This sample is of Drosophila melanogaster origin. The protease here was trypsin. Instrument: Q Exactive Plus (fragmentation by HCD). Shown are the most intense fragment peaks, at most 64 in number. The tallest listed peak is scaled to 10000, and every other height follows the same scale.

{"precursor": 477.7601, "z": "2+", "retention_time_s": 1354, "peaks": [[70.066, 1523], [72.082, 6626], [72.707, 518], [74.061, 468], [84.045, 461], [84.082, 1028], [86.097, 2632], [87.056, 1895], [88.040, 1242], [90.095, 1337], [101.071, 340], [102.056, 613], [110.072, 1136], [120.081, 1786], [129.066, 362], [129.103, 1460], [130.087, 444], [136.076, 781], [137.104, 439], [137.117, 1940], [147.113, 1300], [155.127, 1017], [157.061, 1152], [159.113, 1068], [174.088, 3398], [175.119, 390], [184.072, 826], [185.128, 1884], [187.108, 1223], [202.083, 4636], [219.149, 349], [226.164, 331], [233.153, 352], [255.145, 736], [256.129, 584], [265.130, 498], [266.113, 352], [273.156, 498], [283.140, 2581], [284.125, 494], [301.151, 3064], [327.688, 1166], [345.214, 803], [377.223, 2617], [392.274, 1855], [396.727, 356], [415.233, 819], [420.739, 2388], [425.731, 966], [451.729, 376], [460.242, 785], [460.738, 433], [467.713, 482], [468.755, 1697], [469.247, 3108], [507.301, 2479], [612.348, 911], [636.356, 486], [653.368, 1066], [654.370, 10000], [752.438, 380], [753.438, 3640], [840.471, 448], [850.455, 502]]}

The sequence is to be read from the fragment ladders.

The precursor ion at m/z 477.7601 carries charge 2+, so its neutral mass is 953.506 Da.

y ladder as read from the C-terminus, with water plus a proton (19.018) as the base:
y1 185.128: +166.110 = R(+10.01)
y(n) 392.274: +207.146 = residues left unassigned
y(n) 507.301: +115.027 = D
y(n) 654.370: +147.069 = F
y(n) 753.438: +99.068 = V
y(n) 840.471: +87.033 = S
How far from the last y ion to MH+? 114.04 = N

In the b series, reading runs from the N-terminus and begins at a proton (1.007):
b2 202.083: +201.076 = tentatively N + S, order unknown
b3 301.151: +99.068 = V

So far the sequence reads NSVFD<207.146>R(+10), with masses in place of the unread parts.

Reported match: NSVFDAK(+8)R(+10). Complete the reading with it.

The gap of 207.146 is AK(+8), calculated 207.146.
The whole peptide comes to 953.505 Da, against 953.506 measured.

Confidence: confident
Ion assignments: 72.08 [immonium V], 87.06 [a1], 88.04 [immonium D], 120.08 [immonium F], 159.11 [internal SV-CO], 174.09 [a2], 184.07 [b2-H2O], 185.13 [y1], 187.11 [internal SV], 202.08 [b2], 273.16 [a3], 283.14 [b3-H2O], 284.13 [b3-NH3], 301.15 [b3], 327.69 [y5++], 377.22 [y6++], 392.27 [y3], 420.74 [y7++], 468.76 [p-H2O++], 469.25 [p-NH3++], 507.30 [y4], 636.36 [y5-H2O], 654.37 [y5], 753.44 [y6], 840.47 [y7]